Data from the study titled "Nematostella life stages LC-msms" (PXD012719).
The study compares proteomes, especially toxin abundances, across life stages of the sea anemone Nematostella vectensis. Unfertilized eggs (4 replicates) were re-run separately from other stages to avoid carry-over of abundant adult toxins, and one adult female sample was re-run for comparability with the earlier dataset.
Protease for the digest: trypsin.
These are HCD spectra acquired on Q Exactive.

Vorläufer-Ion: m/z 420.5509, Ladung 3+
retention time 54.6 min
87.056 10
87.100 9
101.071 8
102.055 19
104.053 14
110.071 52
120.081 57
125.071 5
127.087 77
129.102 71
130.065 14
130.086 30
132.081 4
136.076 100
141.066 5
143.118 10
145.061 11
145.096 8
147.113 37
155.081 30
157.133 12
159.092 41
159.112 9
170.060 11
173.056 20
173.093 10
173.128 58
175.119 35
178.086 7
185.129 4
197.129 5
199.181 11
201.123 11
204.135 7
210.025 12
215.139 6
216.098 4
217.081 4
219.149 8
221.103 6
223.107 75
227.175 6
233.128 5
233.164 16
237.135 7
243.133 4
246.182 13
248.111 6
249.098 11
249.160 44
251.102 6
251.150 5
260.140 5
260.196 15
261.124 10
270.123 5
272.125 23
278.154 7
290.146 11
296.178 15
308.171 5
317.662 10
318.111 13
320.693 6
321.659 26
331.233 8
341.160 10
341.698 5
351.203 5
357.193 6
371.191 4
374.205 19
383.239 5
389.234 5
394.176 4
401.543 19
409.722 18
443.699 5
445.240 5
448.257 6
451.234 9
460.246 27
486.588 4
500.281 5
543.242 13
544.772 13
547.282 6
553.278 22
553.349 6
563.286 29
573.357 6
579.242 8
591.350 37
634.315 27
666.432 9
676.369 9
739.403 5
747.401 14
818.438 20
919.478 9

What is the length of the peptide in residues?
It contains 11 residues.

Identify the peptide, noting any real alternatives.
- GPWTALSKEDR (99%)

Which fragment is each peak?
mz,ion
175.119,y1
290.146,y2
547.282,y4
634.315,y5
317.662,y5++
747.401,y6
374.205,y6++
818.438,y7
409.722,y7++
919.478,y8
460.246,y8++
401.543,y10+++
155.081,b2
341.160,b3
544.772,y9-NH3++
127.087,a2
102.055,imm(E)
159.092,imm(W)